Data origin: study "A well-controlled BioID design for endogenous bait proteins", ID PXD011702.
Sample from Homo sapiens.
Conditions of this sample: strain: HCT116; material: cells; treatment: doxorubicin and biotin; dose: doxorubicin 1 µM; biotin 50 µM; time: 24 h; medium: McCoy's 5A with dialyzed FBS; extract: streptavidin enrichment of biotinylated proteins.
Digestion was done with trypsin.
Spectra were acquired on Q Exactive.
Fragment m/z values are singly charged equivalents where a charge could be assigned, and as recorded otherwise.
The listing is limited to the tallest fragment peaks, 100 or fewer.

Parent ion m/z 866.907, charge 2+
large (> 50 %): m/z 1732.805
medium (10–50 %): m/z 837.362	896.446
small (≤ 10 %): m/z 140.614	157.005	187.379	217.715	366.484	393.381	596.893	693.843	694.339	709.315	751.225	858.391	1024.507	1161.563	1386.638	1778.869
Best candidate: ATCAPQHGAPGPGPADASK
P(correct): 0.60
Observed mass: 1731.799 Da
Matched peaks:
693.843: y15^2+
694.339: y15^2+ isotope
709.315: b7
837.362: b9
858.391: prec-NH3^2+
896.446: y10
1024.507: y12
1161.563: y13
1732.805: prec